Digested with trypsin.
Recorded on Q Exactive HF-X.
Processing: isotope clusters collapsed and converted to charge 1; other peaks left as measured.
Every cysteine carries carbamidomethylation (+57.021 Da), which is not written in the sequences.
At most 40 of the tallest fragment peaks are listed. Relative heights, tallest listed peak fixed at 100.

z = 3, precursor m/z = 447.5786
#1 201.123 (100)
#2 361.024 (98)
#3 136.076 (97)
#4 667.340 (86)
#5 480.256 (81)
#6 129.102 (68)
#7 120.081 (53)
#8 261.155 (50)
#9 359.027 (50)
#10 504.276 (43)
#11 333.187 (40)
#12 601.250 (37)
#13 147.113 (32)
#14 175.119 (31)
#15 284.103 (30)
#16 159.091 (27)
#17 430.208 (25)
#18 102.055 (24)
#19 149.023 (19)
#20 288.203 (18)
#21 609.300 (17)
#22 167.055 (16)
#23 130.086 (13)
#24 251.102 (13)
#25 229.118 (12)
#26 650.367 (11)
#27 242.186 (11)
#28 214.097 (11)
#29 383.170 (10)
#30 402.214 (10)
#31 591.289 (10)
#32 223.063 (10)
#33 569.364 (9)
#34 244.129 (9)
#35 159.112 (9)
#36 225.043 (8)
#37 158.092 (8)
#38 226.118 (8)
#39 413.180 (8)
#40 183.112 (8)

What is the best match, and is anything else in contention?
LKIVDYEFSAR - 0.99

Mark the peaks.
102.055 [imm(E)], 120.081 [imm(F)], 136.076 [imm(Y)], 158.092 [y1-NH3], 175.119 [y1], 242.186 [b2], 333.187 [y3], 480.256 [y4], 569.364 [b5], 591.289 [y5-H2O], 609.300 [y5]

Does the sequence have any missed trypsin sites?
The sequence shows 1: after K2.